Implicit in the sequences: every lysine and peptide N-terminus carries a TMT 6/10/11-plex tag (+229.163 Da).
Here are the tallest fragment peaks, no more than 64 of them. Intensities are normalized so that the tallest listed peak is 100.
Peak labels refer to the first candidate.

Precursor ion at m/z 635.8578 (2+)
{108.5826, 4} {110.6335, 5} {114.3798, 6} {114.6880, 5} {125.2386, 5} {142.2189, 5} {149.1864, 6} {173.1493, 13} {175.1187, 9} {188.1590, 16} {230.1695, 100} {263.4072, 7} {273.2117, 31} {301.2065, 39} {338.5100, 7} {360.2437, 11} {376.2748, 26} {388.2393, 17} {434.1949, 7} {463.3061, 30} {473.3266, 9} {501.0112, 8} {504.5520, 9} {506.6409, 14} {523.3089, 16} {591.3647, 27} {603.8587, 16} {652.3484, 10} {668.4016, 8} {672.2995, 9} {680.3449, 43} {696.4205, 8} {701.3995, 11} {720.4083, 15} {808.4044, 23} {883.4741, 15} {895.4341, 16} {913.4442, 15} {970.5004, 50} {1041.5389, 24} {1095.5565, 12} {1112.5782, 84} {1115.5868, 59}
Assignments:
- 376.2748: y1+
- 463.3061: y2+
- 591.3647: y3+
- 720.4083: y4+
- 883.4741: y5+
- 970.5004: y6+
- 301.2065: b1+
- 388.2393: b2+
- 680.3449: b4+
- 808.4044: b5+
- 895.4341: b6+
- 273.2117: a1+
- 360.2437: a2+
- 523.3089: a3+
- 652.3484: a4+
- 230.1695: tag ion
Interpretation: ASYEQSK
Assignment confidence: 99%
Other contenders: -
PTMs: only the fixed ones
Molecular formula: C50[13C]8H93N11[15N]2O18
Theoretical neutral mass: 1269.6971 Da
Precursor error: +3.1 ppm
Backbone bonds with an ion: 6 of 6
Observed mass: 1269.701 Da
Order not fixed by the main ion series: none

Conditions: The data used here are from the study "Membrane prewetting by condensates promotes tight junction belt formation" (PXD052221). The sample was sourced from Canis lupus familiaris. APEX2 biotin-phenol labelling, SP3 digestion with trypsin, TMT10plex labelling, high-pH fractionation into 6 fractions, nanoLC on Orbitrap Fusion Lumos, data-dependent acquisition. Experimental condition: strain: MDCK-II. Digestion enzyme: trypsin. The instrument used was Orbitrap Fusion Lumos.